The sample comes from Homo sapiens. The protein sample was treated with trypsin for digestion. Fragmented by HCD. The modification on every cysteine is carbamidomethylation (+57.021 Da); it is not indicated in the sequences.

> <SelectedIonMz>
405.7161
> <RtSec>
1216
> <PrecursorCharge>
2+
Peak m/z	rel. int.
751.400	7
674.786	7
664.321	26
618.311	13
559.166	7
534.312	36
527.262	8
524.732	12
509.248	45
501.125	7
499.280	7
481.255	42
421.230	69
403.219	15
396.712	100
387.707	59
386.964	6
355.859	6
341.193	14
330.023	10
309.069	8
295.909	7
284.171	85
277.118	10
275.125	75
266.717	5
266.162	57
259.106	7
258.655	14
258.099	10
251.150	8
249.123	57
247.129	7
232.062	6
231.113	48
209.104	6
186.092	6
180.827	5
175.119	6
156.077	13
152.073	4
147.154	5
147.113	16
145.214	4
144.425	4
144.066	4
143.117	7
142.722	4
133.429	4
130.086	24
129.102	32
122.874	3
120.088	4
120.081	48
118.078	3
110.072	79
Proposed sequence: EFLHHK 99%
PTMs: none; Calculated monoisotopic mass: 809.4184 Da; Mass error: -1.0 ppm; Matched intensity: 69%; Precursor neutral mass: 809.418 Da
Annotated peaks:
- Imm-H, 110.072
- Imm-F, 120.081
- y1-H2O, 129.102
- y1-NH3, 130.086
- y1, 147.113
- int. HH-CO, 247.129
- a2, 249.123
- int. LH, 251.150
- b2-H2O, 259.106
- y2-H2O, 266.162
- int. HH, 275.125
- b2, 277.118
- y2, 284.171
- y5++, 341.193
- prec-H2O++, 396.712
- y3-H2O, 403.219
- y3, 421.230
- b4-H2O, 509.248
- b4, 527.262
- y4, 534.312
- b5, 664.321